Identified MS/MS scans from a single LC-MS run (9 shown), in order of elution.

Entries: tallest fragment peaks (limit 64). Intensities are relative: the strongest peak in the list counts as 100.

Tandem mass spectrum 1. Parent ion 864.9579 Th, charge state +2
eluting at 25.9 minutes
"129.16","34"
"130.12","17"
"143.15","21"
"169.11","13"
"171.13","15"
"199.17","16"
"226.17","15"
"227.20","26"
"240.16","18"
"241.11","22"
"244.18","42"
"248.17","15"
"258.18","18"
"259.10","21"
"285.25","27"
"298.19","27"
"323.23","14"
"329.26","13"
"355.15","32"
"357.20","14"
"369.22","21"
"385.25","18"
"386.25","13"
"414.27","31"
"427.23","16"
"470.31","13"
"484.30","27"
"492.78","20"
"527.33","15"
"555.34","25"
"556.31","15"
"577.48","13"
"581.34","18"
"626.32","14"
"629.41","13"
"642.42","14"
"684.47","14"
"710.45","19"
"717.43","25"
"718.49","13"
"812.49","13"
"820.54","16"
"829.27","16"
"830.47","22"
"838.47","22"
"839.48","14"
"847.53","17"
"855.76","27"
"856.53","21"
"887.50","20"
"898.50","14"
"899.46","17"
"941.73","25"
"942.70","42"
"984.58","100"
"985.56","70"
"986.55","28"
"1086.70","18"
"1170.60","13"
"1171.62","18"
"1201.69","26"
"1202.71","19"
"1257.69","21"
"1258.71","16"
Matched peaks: 248.17 [y2 +TK] | 385.25 [y3 +H] | 717.43 [y6 +GFQ] | 830.47 [y7 +L] | 1086.70 [y9 +KQ] | 1201.69 [y10 +D] | 829.27 [y14(2+)] | 171.13 [b2 +AV] | 285.25 [b3 +N] | 414.27 [b4 +E] | 527.33 [b5 +I] | 898.50 [b8 +DKQ] | 129.16 [y1-H2O] | 812.49 [y7-H2O] | 143.15 [a2] | 642.42 [b6 or y5-H2O] | 855.76 [prec-H2O(2+)] | 718.49 [y6+i] | 1202.71 [y10+i]
Leading candidate: AVNEIDKQLGFQHTK at M+1 - near certain
Bonds covered: 10 of 14 | Residues whose order the peaks leave open: K7-Q8, G10-Q12, T14-K15

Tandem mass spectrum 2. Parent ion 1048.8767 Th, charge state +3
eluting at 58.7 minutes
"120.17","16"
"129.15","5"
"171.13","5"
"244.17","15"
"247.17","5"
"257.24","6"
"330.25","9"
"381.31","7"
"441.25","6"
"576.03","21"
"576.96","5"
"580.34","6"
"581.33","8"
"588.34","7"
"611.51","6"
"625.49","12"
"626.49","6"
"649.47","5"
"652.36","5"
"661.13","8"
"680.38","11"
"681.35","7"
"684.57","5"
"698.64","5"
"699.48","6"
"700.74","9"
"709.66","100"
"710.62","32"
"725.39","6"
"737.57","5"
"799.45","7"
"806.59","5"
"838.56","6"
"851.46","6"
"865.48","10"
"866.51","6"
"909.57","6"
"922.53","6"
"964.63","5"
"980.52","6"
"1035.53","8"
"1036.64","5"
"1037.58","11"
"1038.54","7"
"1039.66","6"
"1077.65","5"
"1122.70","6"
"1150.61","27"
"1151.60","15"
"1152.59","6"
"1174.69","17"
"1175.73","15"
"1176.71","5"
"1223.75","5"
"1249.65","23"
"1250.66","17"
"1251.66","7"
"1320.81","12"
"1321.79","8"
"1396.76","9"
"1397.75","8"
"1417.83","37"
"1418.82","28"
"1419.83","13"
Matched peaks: 244.17 [y2 +PK] | 381.31 [y3 +H] | 580.34 [y5 +AQ] | 806.59 [y7 +LL] | 964.63 [y9 +SA] | 1122.70 [y11 +GT] | 1223.75 [y12 +T] | 1320.81 [y13 +P] | 661.13 [y13(2+)] | 1417.83 [y14 +P] | 709.66 [y14(2+)] | 171.13 [b2 +GL] | 581.33 [b6] | 680.38 [b7 +V] | 865.48 [b10 +GGA] | 922.53 [b11 +G] | 1035.53 [b12 +L] | 1150.61 [b13 +D] | 576.03 [b13(2+)] | 1249.65 [b14 +V] | 625.49 [b14(2+)] | 1396.76 [b15 +F] | 129.15 [y1-H2O] | 652.36 [a7] | 120.17 [Imm-F] | 866.51 [b10+i] | 1036.64 [b12+i] | 1151.60 [b13+i] | 1250.66 [b14+i] | 1321.79 [y13+i] | 1397.75 [b15+i] | 1418.82 [y14+i]
Leading candidate: GLESGHVGGAGLDVFVTEPPTGTSALLAQHPK at M+2 - near certain
Bonds covered: 18 of 31 | Residues whose order the peaks leave open: G1-L2, E3-H6, G8-A10, V16-E18, G22-T23, S24-A25, A28-Q29, P31-K32

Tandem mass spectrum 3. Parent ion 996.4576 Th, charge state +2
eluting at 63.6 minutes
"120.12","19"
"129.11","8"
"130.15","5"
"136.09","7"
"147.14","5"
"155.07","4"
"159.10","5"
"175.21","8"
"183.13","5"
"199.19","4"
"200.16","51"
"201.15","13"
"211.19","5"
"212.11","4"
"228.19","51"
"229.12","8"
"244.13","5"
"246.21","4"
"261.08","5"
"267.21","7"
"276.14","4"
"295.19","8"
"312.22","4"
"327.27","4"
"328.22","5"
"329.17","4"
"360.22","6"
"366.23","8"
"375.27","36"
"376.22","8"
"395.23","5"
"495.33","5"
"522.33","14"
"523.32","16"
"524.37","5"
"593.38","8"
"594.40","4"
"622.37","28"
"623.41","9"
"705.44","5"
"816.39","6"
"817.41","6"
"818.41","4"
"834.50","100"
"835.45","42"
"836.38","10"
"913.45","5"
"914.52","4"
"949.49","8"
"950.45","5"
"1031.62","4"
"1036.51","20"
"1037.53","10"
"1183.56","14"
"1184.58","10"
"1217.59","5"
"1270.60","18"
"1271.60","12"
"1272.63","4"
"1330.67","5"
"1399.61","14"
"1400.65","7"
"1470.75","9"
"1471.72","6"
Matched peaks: 175.21 [y1 +R] | 246.21 [y2 +A] | 360.22 [y3 +N] | 523.32 [y4 +Y] | 622.37 [y5 +V] | 834.50 [y7 +PD] | 949.49 [y8 +D] | 1036.51 [y9 +S] | 1183.56 [y10 +F] | 1270.60 [y11 +S] | 1399.61 [y12 +E] | 1470.75 [y13 +A] | 129.11 [b1 +(+57.02)-A] | 228.19 [b2 +V] | 375.27 [b3 +F] | 522.33 [b4 +F] | 593.38 [b5 +A] | 816.39 [y7-H2O] | 817.41 [y7-NH3] | 211.19 [b2-NH3] | 200.16 [a2] | 120.12 [Imm-F] | 136.09 [Imm-Y] | 376.22 [b3+i] | 524.37 [y4+i] | 623.41 [y5+i] | 818.41 [y7-NH3+i] | 835.45 [y7+i] | 950.45 [y8+i] | 1037.53 [y9+i] | 1184.58 [y10+i] | 1271.60 [y11+i] | 1400.65 [y12+i] | 1471.72 [y13+i]
Leading candidate: (+57.02)-AVFFAESFSDPDVYNAR - very likely
Bonds covered: 15 of 16 | Residues whose order the peaks leave open: P11-D12

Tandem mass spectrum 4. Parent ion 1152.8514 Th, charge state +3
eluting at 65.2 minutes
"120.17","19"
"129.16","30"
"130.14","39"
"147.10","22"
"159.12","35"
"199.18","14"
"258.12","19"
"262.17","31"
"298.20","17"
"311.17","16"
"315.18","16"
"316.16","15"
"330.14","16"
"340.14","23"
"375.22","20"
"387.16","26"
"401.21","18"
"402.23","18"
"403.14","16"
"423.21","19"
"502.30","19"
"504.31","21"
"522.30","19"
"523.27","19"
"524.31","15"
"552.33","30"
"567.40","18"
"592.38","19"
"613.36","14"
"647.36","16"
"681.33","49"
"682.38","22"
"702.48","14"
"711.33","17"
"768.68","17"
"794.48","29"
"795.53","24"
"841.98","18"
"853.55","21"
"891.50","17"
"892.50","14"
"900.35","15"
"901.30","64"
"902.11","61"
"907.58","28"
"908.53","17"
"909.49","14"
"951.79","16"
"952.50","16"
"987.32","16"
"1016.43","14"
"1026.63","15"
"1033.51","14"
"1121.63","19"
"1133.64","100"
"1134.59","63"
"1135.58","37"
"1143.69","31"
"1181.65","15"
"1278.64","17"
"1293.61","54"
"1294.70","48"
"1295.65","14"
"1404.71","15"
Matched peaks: 147.10 [y1 +K] | 423.21 [y3 +FE] | 552.33 [y4 +E] | 681.33 [y5 +E] | 794.48 [y6 +I] | 907.58 [y7 +L] | 1133.64 [y9 +PE] | 567.40 [y9(2+)] | 1293.61 [y10 +C(+57.02)] | 647.36 [y10(2+)] | 315.18 [b2 +WK] | 592.38 [b4 +NY] | 891.50 [b7 +PDS] | 129.16 [y1-H2O] | 130.14 [y1-NH3] | 258.12 [y2-H2O] | 1404.71 [y11-NH3] | 298.20 [b2-NH3] | 401.21 [a3] | 120.17 [Imm-F] | 159.12 [Imm-W] | 682.38 [y5+i] | 908.53 [y7+i] | 1134.59 [y9+i] | 1294.70 [y10+i]
Leading candidate: WKNYPDSDNTWEAQEGLQC(+57.02)PELIEEFEK at M+1 - near certain
Bonds covered: 11 of 27 | Residues whose order the peaks leave open: W1-K2, N3-Y4, P5-S7, D8-Q18, P20-E21, F26-E27

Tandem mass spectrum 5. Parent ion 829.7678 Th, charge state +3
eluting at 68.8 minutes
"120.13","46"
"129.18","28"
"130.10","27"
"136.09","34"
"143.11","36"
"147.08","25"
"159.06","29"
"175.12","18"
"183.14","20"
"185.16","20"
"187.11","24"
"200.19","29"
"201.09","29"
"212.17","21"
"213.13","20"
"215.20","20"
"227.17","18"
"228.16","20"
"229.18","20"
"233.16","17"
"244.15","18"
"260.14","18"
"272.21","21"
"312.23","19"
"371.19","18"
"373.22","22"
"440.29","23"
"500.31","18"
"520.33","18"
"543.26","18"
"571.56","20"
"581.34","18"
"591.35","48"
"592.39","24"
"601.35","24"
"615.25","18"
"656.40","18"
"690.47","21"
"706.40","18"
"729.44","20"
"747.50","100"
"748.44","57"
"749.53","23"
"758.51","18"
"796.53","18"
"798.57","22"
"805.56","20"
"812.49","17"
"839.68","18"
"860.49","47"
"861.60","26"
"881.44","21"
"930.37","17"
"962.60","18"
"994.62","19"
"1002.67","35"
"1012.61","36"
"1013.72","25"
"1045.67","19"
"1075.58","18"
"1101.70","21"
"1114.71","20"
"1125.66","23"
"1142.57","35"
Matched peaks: 175.12 [y1 +R] | 272.21 [y2 +P] | 373.22 [y3 +T] | 187.11 [y3(2+)] | 520.33 [y4 +F] | 591.35 [y5 +A] | 690.47 [y6 +V] | 747.50 [y7 +G] | 860.49 [y8 +L] | 1075.58 [y10 +NT] | 1114.71 [y20(2+)] | 1012.61 [b8] | 1125.66 [b9 +L] | 706.40 [b12(2+) +NGD] | 881.44 [b7-H2O] | 994.62 [b8-H2O] | 120.13 [Imm-F] | 592.39 [y5+i] | 748.44 [y7+i] | 861.60 [y8+i] | 1013.72 [b8+i]
Leading candidate: EEEELRLLLNGDNTLGVAFTPR at M+1 - near certain
Bonds covered: 12 of 21 | Residues whose order the peaks leave open: E3-L8, N10-D12, N13-T14

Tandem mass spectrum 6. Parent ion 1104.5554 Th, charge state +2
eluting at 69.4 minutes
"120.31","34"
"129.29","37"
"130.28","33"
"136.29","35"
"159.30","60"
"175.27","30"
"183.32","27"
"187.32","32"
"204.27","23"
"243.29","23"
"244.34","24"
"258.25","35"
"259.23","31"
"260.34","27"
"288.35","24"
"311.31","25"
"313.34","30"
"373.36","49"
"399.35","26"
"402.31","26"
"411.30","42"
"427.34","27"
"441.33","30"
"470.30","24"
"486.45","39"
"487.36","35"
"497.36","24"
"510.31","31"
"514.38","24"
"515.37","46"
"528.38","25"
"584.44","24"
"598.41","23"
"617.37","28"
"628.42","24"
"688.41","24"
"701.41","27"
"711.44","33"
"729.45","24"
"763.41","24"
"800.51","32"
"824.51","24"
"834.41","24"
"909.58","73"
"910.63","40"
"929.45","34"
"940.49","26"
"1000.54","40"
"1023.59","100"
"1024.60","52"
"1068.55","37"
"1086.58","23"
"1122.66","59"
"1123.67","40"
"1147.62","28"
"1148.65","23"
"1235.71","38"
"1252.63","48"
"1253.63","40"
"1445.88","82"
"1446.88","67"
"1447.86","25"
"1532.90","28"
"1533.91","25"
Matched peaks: 175.27 [y1 +R] | 373.36 [y3 +PT] | 486.45 [y4 +L] | 909.58 [y7 +PYY] | 1023.59 [y8 +N] | 1122.66 [y9 +V] | 1235.71 [y10 +L] | 1445.88 [y12 +PL] | 1532.90 [y13 +S] | 258.25 [y2-H2O] | 427.34 [b3-H2O] | 528.38 [b4-H2O] | 136.29 [Imm-Y] | 159.30 [Imm-W] | 910.63 [y7+i] | 1024.60 [y8+i] | 1123.67 [y9+i] | 1446.88 [y12+i] | 1533.91 [y13+i]
Leading candidate: EEWTESPLLVNPYYLPTR at M+1 - near certain
Bonds covered: 9 of 17 | Residues whose order the peaks leave open: E1-E5, P7-L8, P12-Y14, P16-T17

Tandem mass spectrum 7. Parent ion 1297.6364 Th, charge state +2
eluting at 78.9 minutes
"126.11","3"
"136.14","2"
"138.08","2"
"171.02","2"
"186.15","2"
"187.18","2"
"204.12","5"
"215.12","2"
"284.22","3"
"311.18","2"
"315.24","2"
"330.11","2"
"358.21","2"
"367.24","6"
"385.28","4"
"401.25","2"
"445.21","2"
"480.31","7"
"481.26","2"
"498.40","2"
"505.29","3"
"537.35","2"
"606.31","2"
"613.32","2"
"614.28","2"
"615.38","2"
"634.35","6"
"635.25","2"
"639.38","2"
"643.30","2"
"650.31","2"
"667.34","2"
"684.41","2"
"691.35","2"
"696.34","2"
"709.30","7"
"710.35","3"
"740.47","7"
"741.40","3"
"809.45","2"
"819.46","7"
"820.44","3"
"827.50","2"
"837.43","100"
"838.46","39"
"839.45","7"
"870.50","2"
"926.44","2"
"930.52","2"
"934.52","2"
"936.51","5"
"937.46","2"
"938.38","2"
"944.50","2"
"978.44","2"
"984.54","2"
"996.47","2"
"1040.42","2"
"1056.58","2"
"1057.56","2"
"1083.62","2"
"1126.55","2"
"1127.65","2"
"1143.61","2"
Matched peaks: 204.12 [y2 +GK] | 740.47 [y6] | 837.43 [y7 +P] | 936.51 [y8 +V] | 1083.62 [y9 +F] | 171.02 [b2 +AV] | 284.22 [b3 +I] | 385.28 [b4 +T] | 498.40 [b5 +I] | 186.15 [y2-H2O] | 315.24 [y3-H2O] | 819.46 [y7-H2O] | 367.24 [b4-H2O] | 741.40 [y6+i] | 838.46 [y7+i] | 937.46 [y8+i]
Leading candidate: AVITIDDVNDNGPWFVPPYFEGK at M+1 - near certain
Bonds covered: 9 of 22 | Residues whose order the peaks leave open: A1-V2, D6-W14, P18-E21, G22-K23

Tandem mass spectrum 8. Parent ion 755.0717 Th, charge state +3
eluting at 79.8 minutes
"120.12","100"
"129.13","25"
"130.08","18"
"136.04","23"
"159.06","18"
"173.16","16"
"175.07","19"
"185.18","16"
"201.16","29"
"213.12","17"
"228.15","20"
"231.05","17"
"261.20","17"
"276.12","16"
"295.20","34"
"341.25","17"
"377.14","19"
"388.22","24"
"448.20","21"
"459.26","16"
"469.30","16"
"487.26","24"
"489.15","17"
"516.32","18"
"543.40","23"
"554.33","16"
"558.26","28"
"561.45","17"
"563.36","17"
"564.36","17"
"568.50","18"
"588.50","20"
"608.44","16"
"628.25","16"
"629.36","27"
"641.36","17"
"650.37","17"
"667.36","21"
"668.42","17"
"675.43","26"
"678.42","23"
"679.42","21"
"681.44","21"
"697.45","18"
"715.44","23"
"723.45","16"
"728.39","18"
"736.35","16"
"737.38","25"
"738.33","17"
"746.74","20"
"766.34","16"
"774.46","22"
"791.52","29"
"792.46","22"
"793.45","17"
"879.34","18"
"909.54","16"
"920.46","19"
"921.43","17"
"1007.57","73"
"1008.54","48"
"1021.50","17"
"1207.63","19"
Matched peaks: 175.07 [y1 +R] | 564.36 [y4 +EIF] | 678.42 [y5 +N] | 791.52 [y6 +L] | 920.46 [y7 +E] | 1007.57 [y8 +S] | 1207.63 [y10 +SI] | 715.44 [b6] | 736.35 [b13(2+)] | 697.45 [b6-H2O] | 909.54 [b8-H2O] | 628.25 [b5 or b11(2+)] | 774.46 [y13(2+) or y6-NH3] | 120.12 [Imm-F] | 1008.54 [y8+i]
Leading candidate: EKEIQSIVQSISELNEIFR at M+1 - near certain
Bonds covered: 8 of 18 | Residues whose order the peaks leave open: E1-S6, I7-Q9, S10-I11, E16-F18

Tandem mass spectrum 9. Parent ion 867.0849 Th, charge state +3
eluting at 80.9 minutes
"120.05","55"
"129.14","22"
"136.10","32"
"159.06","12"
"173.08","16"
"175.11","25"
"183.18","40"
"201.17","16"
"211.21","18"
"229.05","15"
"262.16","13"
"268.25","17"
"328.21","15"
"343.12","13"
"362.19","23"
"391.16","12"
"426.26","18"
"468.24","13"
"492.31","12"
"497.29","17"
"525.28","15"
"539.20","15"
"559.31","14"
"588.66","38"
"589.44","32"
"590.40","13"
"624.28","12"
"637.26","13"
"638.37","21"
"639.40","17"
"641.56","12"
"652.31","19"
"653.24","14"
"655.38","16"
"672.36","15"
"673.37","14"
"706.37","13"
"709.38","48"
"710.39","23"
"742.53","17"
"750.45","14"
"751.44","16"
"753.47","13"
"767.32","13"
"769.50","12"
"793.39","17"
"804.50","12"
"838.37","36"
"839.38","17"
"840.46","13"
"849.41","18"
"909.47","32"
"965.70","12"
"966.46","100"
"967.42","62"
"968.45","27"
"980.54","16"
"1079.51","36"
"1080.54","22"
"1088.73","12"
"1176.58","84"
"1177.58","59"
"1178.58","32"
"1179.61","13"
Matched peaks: 175.11 [y1 +R] | 262.16 [y2 +S] | 391.16 [y3 +E] | 492.31 [y4 +T] | 652.31 [y5 +C(+57.02)] | 709.38 [y6 +G] | 838.37 [y7 +E] | 909.47 [y8 +A] | 966.46 [y9 +G] | 1079.51 [y10 +I] | 588.66 [y11(2+) +P] | 753.47 [y14(2+) +TDL] | 362.19 [b3 +VFD] | 525.28 [b4 +Y] | 638.37 [b5 +I] | 751.44 [b6 +L] | 980.54 [b8 +ND] | 655.38 [b11(2+) +LTD] | 497.29 [a4] | 1176.58 [y11 or y21(2+)] | 120.05 [Imm-F] | 136.10 [Imm-Y] | 710.39 [y6+i] | 839.38 [y7+i] | 967.42 [y9+i] | 1080.54 [y10+i]
Leading candidate: VFDYILNDLTDLPIGAEGC(+57.02)TESR at M+1 - near certain
Bonds covered: 18 of 22 | Residues whose order the peaks leave open: V1-D3, N7-D8, T10-D11

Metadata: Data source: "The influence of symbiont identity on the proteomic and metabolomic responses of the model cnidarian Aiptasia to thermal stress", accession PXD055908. The biological source of the sample is Exaiptasia diaphana. Recorded for this sample: material: host tissue fraction (symbionts removed). enzyme=trypsin. Spectra were acquired by HCD fragmentation; the instrument was Orbitrap Fusion Lumos. Fragments were measured at unit resolution, so match them within 0.5 m/z.